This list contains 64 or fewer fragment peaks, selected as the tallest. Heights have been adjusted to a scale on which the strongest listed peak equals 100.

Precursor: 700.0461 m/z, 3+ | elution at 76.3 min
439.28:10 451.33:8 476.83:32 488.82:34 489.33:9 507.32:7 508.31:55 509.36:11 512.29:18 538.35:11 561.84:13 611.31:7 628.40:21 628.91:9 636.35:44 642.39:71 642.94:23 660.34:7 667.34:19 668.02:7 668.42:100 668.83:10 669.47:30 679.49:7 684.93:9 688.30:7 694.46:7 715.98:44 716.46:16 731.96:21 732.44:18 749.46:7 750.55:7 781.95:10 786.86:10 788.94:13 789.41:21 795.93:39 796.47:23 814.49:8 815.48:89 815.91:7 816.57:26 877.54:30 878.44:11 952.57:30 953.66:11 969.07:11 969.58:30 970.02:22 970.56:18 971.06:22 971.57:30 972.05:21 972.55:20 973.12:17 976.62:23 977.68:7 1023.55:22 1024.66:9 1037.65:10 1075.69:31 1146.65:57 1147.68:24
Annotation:
* 451.33 = y1
* 508.31 = y2
* 668.42 = y3
* 815.48 = y4
* 952.57 = y5
* 476.83 = y5++
* 1023.55 = y6
* 512.29 = y6++
* 561.84 = y7++
* 611.31 = y8++
* 731.96 = y10++
* 789.41 = y11++
* 636.35 = b3
* 749.46 = b4
* 877.54 = b5
* 976.62 = b6
* 488.82 = b6++
* 1075.69 = b7
* 538.35 = b7++
* 1146.65 = b8
* 642.39 = b9++
* 715.98 = b10++
* 795.93 = b11++
* 509.36 = y2 13C
* 878.44 = b5 13C
* 953.66 = y5 13C
* 977.68 = b6 13C
* 1024.66 = y6 13C
* 1147.68 = b8 13C
Best hit: [TMTpro]-SEDLQVVAHFC[Carbamidomethyl]GK[TMTpro]
Confidence: almost certain, 99%
Mods: a TMTpro tag on the N-terminus, carbamidomethylation on C11 and a TMTpro tag on K13
Elemental formula: C80[13C]14H150N20[15N]4O27S
Error: -0.4 ppm
Explained intensity: 63%
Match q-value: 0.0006
Stretches of unproven order: S1-E2

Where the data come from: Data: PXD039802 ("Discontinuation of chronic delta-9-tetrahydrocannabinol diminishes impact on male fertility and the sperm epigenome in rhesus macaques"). Origin (species): Macaca mulatta. Recorded for this sample: run type: fraction series; material: seminal fluid; mixed conditions: pre-THC, moderate THC, heavy THC and post-discontinuation samples plus pooled reference. The protease here was trypsin. Instrument | Orbitrap Fusion. Fragment tolerance: 0.5 m/z.